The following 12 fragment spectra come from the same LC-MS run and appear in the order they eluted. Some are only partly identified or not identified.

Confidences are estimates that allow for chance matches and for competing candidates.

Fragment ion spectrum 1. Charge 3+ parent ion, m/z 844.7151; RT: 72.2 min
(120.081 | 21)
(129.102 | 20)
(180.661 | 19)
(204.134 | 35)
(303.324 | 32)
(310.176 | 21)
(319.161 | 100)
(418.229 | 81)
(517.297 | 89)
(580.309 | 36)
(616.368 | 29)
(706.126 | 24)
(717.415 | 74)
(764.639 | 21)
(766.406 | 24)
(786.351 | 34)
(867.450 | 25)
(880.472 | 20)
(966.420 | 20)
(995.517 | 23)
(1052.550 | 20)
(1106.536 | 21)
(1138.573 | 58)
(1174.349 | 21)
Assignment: GKNNQNC[+57.0215]GEEEMSGNYTVVVDGK at M+3 [more likely than not, 80%]
Ion assignments:
204.134 y2
319.161 y3
418.229 y4
517.297 y5
616.368 y6
717.415 y7
880.472 y8
1138.573 y11
129.102 y1-H2O

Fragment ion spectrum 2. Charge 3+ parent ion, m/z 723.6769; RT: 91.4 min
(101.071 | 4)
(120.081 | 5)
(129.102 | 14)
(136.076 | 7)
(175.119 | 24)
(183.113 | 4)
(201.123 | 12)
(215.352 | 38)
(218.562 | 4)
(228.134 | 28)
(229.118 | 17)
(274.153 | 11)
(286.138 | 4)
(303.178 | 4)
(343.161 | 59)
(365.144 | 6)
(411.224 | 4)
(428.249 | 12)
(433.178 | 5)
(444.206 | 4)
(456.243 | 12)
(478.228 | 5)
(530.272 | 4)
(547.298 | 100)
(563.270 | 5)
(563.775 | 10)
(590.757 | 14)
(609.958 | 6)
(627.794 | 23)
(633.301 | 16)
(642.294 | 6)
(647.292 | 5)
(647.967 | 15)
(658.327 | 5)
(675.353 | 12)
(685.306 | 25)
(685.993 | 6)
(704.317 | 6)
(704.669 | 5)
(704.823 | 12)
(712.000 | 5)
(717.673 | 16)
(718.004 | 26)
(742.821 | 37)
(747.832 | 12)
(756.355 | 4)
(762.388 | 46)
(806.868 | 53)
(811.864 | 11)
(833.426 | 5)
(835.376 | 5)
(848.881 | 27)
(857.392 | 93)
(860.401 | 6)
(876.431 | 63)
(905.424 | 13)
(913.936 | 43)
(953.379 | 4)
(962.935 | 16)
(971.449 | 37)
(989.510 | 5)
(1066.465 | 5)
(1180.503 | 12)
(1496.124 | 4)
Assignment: GGLDLTKDDENINSQPFQR, carrying a sodium ion in place of a proton (+21.982 Da) at an undetermined site [highly likely, 90%]
Ion assignments:
175.119 y1
303.178 y2
547.298 y4
274.153 y4^2+
675.353 y5
762.388 y6
876.431 y7
989.510 y8
627.794 y10^2+
685.306 y11^2+
742.821 y12^2+
806.868 y13^2+
857.392 y14^2+
913.936 y15^2+
971.449 y16^2+
647.967 y16^3+
704.669 y18^3+
228.134 b3
343.161 b4
456.243 b5
1066.465 b10
1180.503 b11
590.757 b11^2+
647.292 b12^2+
704.317 b13^2+
747.832 b14^2+
811.864 b15^2+
860.401 b16^2+
530.272 y4-NH3
658.327 y5-NH3
848.881 y14-NH3^2+
905.424 y15-NH3^2+
962.935 y16-NH3^2+
428.249 a5
717.673 precursor-H2O^3+
718.004 precursor-NH3^3+
201.123 internal-LD-CO
229.118 internal-LD
286.138 internal-GLD
101.071 imm Q
120.081 imm F

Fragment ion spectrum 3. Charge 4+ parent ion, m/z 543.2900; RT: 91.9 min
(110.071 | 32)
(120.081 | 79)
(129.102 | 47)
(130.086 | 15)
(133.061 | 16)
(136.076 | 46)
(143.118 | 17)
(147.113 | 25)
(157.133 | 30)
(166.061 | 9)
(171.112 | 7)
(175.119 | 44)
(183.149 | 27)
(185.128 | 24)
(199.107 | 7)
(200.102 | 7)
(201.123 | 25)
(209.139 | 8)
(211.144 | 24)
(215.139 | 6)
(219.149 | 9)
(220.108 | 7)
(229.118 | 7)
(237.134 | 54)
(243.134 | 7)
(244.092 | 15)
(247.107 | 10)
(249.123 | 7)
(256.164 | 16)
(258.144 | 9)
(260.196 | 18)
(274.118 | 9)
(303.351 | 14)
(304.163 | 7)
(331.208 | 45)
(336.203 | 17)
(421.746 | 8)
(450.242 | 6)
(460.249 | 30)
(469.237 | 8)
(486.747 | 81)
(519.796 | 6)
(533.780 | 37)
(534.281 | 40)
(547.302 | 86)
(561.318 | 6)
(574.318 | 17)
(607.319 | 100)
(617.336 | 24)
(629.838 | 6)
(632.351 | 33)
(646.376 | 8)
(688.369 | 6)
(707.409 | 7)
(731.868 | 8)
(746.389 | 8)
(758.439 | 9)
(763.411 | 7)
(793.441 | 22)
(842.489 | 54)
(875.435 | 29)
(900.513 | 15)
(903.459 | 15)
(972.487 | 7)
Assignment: VHVLTHTLHYGM[+15.9949]GVFEGVR at M+2 [highly likely, 90%]
Residues the ladder does not order: V1-H2, L4-H9, Y10-G11, G17-V18
Ion assignments:
175.119 y1
331.208 y3
460.249 y4
607.319 y5
304.163 y5^2+
763.411 y7
237.134 b2
336.203 b3
519.796 b9^2+
629.838 b11^2+
469.237 b12^3+
731.868 b13^2+
688.369 y6-H2O
746.389 y7-NH3
209.139 a2
110.071 imm H
120.081 imm F
136.076 imm Y

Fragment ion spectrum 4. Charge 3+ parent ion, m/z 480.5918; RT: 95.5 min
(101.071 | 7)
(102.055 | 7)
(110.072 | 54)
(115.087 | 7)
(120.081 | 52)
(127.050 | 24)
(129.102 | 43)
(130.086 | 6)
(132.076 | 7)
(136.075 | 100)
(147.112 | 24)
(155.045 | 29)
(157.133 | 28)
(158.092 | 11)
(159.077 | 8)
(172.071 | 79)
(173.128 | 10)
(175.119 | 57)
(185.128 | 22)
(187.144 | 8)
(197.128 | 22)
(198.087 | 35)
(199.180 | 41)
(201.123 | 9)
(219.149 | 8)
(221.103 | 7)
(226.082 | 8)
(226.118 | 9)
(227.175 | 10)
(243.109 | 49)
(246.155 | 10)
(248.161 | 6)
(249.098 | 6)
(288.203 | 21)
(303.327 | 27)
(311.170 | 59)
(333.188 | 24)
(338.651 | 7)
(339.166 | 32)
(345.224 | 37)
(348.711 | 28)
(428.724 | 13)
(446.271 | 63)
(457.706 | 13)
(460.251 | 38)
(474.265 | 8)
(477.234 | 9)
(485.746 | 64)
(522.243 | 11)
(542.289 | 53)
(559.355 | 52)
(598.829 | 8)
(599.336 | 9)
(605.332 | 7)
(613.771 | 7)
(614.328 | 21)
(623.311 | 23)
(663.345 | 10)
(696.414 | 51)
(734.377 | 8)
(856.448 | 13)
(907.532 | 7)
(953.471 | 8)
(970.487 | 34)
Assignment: GNALINC[+57.0215]HLLTGR at M+1 [almost certain, 99%]
Residues the ladder does not order: G1-N2, T11-G12
Ion assignments:
175.119 y1
333.188 y3
446.271 y4
559.355 y5
696.414 y6
348.711 y6^2+
856.448 y7
428.724 y7^2+
970.487 y8
485.746 y8^2+
542.289 y9^2+
598.829 y10^2+
172.071 b2
243.109 b3
158.092 y1-NH3
477.234 y8-NH3^2+
155.045 b2-NH3
226.082 b3-NH3
339.166 b4-NH3
157.133 internal-AL-CO
159.077 internal-TG
185.128 internal-AL
199.180 internal-LI-CO
227.175 internal-LI
110.072 imm H
599.336 y10^2+ M+1

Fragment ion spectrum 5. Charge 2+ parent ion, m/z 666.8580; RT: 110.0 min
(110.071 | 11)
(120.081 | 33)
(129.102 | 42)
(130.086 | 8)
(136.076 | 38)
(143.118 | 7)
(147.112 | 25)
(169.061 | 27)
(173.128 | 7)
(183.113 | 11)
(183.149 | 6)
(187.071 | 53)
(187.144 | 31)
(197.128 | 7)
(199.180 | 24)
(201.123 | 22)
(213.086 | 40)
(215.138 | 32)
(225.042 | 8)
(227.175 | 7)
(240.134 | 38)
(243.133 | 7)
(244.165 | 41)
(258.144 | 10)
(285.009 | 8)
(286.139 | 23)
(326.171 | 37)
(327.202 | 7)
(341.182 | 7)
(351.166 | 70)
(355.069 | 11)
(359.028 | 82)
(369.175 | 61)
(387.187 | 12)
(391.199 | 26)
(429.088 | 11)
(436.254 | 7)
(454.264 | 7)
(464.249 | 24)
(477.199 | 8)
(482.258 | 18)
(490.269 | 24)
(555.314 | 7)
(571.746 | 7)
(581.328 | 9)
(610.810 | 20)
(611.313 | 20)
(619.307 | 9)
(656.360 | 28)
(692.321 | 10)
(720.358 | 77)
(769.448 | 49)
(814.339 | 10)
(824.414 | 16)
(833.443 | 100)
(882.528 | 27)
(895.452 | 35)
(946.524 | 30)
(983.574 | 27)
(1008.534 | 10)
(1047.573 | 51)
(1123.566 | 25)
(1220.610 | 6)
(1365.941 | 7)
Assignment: EGVTILTEVM[+15.9949]PK [almost certain, 99%]
Precursor mass error: +0.6 ppm
Residues the ladder does not order: E1-G2
Ion assignments:
147.112 y1
244.165 y2
391.199 y3
490.269 y4
619.307 y5
720.358 y6
833.443 y7
946.524 y8
1047.573 y9
187.071 b2
286.139 b3
387.187 b4
129.102 y1-H2O
130.086 y1-NH3
327.202 y3-CH4SO
555.314 y5-CH4SO
656.360 y6-CH4SO
769.448 y7-CH4SO
882.528 y8-CH4SO
983.574 y9-CH4SO
169.061 b2-H2O
369.175 b4-H2O
482.258 b5-H2O
258.144 a3
477.199 internal-TEVM[+15.9949]

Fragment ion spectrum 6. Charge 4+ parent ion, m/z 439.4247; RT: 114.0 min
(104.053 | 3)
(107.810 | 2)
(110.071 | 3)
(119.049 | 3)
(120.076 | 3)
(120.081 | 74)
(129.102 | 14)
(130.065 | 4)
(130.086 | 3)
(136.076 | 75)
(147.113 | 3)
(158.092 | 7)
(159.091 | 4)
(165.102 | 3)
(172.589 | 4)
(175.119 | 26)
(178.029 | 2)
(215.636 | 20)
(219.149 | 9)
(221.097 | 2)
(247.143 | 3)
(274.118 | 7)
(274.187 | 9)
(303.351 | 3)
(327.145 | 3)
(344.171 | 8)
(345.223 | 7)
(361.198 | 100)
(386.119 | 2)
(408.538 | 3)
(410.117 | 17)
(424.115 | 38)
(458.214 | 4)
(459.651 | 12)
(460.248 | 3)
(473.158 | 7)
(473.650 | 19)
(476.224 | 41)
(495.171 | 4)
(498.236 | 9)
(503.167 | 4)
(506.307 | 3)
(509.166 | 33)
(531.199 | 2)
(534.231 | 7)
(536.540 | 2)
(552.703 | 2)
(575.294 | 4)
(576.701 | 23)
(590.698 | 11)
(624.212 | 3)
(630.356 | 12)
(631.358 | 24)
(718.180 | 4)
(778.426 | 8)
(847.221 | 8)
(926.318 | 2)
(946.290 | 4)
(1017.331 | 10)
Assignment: FC[+57.0215]EENEVAYVDWR with a calcium ion in place of two protons (+37.947 Da); the site is not settled [highly likely, 90%]
Ion assignments:
175.119 y1
361.198 y2
476.224 y3
575.294 y4
718.180 b5
847.221 b6
946.290 b7
1017.331 b8
158.092 y1-NH3
344.171 y2-NH3
172.589 y2-NH3^2+
458.214 y3-H2O
120.081 imm F
136.076 imm Y
159.091 imm W

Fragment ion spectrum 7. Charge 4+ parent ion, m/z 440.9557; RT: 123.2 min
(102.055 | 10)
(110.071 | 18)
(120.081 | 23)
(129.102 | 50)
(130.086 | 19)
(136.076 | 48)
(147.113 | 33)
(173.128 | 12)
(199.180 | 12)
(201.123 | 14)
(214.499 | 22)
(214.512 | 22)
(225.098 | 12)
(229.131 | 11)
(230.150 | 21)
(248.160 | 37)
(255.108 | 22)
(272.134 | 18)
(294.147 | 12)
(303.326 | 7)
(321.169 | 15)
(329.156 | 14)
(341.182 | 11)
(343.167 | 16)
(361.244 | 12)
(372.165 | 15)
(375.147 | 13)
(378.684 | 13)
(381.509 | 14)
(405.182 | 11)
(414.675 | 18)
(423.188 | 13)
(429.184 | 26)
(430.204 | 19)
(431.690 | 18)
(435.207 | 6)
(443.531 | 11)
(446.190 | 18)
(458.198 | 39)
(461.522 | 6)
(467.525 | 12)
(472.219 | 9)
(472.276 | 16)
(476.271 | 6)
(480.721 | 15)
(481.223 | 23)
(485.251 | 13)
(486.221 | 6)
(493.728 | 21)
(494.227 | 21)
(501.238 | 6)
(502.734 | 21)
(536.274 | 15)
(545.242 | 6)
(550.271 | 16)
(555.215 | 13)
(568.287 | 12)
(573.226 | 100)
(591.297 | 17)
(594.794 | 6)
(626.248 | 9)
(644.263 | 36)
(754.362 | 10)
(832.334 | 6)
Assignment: DRGEDALIVYDDLTK with a calcium ion in place of two protons (+37.947 Da) (unlocalised) [highly likely, 90%]
Ion assignments:
147.113 y1
248.160 y2
361.244 y3
476.271 y4
446.190 y7^2+
502.734 y8^2+
594.794 y10^2+
272.134 b2
329.156 b3
458.198 b4
573.226 b5
644.263 b6
485.251 b9^2+
129.102 y1-H2O
130.086 y1-NH3
230.150 y2-H2O
493.728 y8-H2O^2+
550.271 y9-H2O^2+
255.108 b2-NH3
555.215 b5-H2O
626.248 b6-H2O
430.204 a4
102.055 imm E
136.076 imm Y
494.227 y8-H2O^2+ M+1

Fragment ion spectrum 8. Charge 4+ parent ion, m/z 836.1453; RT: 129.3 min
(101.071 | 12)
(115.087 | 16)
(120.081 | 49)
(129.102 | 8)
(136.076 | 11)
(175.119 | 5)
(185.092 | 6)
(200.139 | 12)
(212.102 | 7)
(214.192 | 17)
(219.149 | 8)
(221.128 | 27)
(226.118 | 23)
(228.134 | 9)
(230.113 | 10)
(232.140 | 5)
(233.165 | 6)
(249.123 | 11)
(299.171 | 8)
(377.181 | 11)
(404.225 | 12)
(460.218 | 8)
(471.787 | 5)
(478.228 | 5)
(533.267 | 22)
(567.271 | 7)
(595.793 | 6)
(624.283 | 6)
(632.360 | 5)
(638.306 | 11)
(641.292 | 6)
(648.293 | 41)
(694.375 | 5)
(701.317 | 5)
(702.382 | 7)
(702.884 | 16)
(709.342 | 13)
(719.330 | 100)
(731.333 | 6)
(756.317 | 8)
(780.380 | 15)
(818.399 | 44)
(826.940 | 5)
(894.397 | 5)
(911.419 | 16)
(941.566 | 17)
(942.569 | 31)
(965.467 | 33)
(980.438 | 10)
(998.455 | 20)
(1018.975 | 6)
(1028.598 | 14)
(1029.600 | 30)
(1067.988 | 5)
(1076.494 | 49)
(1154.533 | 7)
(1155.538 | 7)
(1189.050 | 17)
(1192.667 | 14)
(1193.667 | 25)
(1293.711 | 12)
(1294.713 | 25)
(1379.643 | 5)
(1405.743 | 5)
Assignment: unknown

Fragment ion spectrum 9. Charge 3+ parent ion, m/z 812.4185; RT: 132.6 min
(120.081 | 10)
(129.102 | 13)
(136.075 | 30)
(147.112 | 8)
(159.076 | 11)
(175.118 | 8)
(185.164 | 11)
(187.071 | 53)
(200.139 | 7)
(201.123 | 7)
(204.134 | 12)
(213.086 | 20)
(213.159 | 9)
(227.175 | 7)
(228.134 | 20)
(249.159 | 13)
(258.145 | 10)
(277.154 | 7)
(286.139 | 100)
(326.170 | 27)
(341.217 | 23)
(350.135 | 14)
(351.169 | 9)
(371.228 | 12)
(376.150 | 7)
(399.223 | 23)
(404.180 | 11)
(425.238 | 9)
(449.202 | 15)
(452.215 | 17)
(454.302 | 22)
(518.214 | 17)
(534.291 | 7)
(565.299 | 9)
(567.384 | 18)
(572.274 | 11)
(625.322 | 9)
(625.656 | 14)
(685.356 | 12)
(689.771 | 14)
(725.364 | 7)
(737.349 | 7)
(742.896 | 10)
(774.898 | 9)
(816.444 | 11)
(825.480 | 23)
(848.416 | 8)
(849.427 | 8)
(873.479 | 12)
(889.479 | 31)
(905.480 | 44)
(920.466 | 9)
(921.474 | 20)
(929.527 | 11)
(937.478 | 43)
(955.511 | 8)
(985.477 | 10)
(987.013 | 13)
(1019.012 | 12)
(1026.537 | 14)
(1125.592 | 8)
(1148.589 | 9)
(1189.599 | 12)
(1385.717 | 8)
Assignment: GEVIYPDIVM[+31.9898]IFHPQVITM[+15.9949]GK [highly likely, 90%]
Precursor mass error: +2.5 ppm
Residues the ladder does not order: P6-I8, M10-F12, P14-V16
Ion assignments:
147.112 y1
204.134 y2
351.169 y3
452.215 y4
565.299 y5
889.479 y8
1026.537 y9
725.364 y12^2+
774.898 y13^2+
937.478 y16^2+
1019.012 y17^2+
1189.599 y20^2+
187.071 b2
286.139 b3
399.223 b4
129.102 y1-H2O
825.480 y8-CH4SO
1385.717 y12-CH4SO
742.896 y13-CH4SO^2+
905.480 y16-CH4SO^2+
987.013 y17-CH4SO^2+
159.076 a2
258.145 a3
371.228 a4
185.164 internal-VI-CO
200.139 internal-QV-CO
213.086 internal-PD
213.159 internal-VI
228.134 internal-QV
249.159 internal-IY-CO
277.154 internal-IY
326.170 internal-PDI
341.217 internal-QVI
376.150 internal-YPD
425.238 internal-PDIV
120.081 imm F
136.075 imm Y

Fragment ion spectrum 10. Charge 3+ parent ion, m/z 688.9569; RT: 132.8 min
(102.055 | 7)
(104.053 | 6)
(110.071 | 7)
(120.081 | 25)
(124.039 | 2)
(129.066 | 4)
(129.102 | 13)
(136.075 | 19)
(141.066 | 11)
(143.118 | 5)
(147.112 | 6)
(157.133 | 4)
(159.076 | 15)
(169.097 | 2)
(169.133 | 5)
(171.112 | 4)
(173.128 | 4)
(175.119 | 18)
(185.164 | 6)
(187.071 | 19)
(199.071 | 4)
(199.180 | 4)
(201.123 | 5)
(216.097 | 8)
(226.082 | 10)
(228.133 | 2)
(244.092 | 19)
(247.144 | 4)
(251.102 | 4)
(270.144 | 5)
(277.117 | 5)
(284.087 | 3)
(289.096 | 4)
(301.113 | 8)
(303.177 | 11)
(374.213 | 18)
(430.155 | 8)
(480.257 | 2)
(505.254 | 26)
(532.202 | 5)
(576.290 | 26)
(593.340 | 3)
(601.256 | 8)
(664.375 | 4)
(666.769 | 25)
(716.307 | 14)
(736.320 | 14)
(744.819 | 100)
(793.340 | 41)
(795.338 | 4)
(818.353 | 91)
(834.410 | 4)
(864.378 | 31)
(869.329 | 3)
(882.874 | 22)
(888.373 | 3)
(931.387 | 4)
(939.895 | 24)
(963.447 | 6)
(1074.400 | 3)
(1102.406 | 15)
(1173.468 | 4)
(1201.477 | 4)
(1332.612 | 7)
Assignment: GENEFGVMSEVAGC[+57.0215]AMAGAR + a sodium ion in place of a proton (+21.982 Da) (site open) [highly likely, 90%]
Ion assignments:
175.119 y1
303.177 y3
374.213 y4
505.254 y5
576.290 y6
736.320 y7
793.340 y8
864.378 y9
963.447 y10
601.256 y12^2+
666.769 y13^2+
716.307 y14^2+
744.819 y15^2+
818.353 y16^2+
882.874 y17^2+
939.895 y18^2+
187.071 b2
301.113 b3
430.155 b4
1102.406 b10
1201.477 b11
931.387 y18-NH3^2+
284.087 b3-NH3
159.076 a2
129.066 internal-AG
143.118 internal-VA-CO
171.112 internal-VA
216.097 internal-EN-CO
226.082 internal-EN-H2O
228.133 internal-VAG
244.092 internal-EN
251.102 internal-E[+21.9819]V
277.117 internal-EF
289.096 internal-AGC[+57.0215]
102.055 imm E
104.053 imm M
120.081 imm F

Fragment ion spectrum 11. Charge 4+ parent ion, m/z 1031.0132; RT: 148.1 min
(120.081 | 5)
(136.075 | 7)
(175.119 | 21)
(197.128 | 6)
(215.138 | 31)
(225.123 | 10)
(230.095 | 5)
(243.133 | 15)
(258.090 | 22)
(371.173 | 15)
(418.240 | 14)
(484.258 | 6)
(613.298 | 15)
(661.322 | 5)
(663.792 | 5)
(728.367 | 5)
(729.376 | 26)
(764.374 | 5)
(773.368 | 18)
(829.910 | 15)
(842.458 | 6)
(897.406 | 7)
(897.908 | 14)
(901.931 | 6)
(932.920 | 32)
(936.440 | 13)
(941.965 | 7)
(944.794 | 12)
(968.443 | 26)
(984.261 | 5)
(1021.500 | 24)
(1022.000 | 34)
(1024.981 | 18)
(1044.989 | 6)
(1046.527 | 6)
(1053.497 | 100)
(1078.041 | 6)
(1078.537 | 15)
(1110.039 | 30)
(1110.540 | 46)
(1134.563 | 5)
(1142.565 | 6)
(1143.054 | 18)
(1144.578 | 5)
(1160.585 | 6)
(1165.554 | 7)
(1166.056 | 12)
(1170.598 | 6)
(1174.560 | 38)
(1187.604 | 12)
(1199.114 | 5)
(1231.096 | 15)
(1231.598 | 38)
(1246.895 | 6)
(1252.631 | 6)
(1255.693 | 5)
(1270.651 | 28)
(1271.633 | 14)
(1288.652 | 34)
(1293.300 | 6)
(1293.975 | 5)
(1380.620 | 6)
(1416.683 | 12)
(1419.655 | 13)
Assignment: ELGPTYIHLYTPC[+57.0215]ILEIGLAANEGLWEM[+15.9949]KEQDKDR at M+2 [highly likely, 95%]
Residues the ladder does not order: E1-L2, G3-Y6, I7-Y10, P12-C13, N22-L25, W26-D32, K33-D34
Ion assignments:
175.119 y1
418.240 y3
1380.620 y10
897.406 y14^2+
932.920 y15^2+
968.443 y16^2+
1024.981 y17^2+
1053.497 y18^2+
1110.039 y19^2+
1174.560 y20^2+
1231.096 y21^2+
243.133 b2
661.322 b6
1187.604 b10
1288.652 b11
773.368 b13^2+
829.910 b14^2+
936.440 y16-CH4SO^2+
1021.500 y18-CH4SO^2+
1044.989 y18-NH3^2+
1078.041 y19-CH4SO^2+
1142.565 y20-CH4SO^2+
1165.554 y20-H2O^2+
1166.056 y20-NH3^2+
225.123 b2-H2O
1270.651 b11-H2O
764.374 b13-H2O^2+
941.965 b16-H2O^2+
215.138 a2
230.095 internal-PC[+57.0215]-CO
258.090 internal-PC[+57.0215]
371.173 internal-PC[+57.0215]I
484.258 internal-PC[+57.0215]IL
613.298 internal-PC[+57.0215]ILE
136.075 imm Y
897.908 y14^2+ M+1
1022.000 y18-CH4SO^2+ M+1
1078.537 y19-CH4SO^2+ M+1
1110.540 y19^2+ M+1
1231.598 y21^2+ M+1

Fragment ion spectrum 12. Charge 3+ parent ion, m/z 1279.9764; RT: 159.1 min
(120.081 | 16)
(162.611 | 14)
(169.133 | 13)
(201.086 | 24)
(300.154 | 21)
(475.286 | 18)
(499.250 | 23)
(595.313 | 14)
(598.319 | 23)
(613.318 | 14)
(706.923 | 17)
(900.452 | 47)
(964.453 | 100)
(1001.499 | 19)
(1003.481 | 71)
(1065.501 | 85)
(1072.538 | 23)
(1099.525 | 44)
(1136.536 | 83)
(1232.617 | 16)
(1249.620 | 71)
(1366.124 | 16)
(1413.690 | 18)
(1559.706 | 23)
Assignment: AAGADLVGSDELIEAIQAGNIDFDTVIATPNMM[+15.9949]GTLGK at M+3 [less likely, 20%] or AAGADLVGSDELIEAIQAGNIDFDTVIATPNM[+15.9949]MGTLGK at M+3 [less likely, 20%] or AAGADIVGSDELIEAIQAGNIDFDTVIATPNM[+15.9949]MGTLGK at M+3 [less likely, 20%]
Ion assignments, taking the likeliest candidate:
475.286 y5
964.453 y9
1065.501 y10
1136.536 y11
1249.620 y12
499.250 b6
598.319 b7
1099.525 b12
900.452 y9-CH4SO
1001.499 y10-CH4SO
1072.538 y11-CH4SO
201.086 internal-EA
300.154 internal-ADL
120.081 imm F

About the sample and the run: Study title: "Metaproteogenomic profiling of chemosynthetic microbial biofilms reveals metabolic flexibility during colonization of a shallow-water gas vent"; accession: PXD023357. Recorded for this sample: organism: microbial mat metagenome (Epsilon- and Gammaproteobacteria); material: filamentous microbial biofilm; setting: shallow-water marine gas vent, about 3 m depth; extract: total protein, Laemmli buffer and urea, in-gel trypsin digest; method: label-free nanoLC-MS/MS, C18, Q Exactive HF, data-dependent acquisition. Protein cleavage by trypsin.